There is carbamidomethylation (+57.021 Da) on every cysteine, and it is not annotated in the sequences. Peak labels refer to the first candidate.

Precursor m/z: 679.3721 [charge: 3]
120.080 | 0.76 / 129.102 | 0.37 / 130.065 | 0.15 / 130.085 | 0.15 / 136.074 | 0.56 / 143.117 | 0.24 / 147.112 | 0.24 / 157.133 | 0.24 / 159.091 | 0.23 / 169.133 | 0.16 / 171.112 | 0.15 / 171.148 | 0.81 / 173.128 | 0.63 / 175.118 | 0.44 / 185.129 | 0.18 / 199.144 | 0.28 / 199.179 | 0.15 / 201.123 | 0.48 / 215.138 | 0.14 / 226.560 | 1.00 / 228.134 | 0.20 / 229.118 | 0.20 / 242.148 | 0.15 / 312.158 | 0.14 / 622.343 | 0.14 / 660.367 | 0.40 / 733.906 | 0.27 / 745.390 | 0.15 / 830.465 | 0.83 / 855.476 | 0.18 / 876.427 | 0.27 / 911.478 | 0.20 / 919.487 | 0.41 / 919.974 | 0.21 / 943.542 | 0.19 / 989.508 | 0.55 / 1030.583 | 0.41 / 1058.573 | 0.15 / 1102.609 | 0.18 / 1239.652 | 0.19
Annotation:
175.118  y1 +R
745.390  y7
876.427  y8 +M
989.508  y9 +L
1102.609  y10 +I
1239.652  y11 +H
733.906  y14(2+) +GGL
919.487  y17(2+) +EEL
199.144  b2 +VV
171.148  a2
228.134  internal LGG
242.148  internal AGI
Peptide candidates:
  VVEELGGLHILMNNAGITR [probable]
PTMs: none
Formula: C88H150N26O27S
Error: +3.0 ppm
Explained intensity: 31%
Cleavages seen: 8 of 18

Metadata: The sample: material: tomb wall material. Peptides were generated by digestion with trypsin. Spectra from Orbitrap Exploris 480.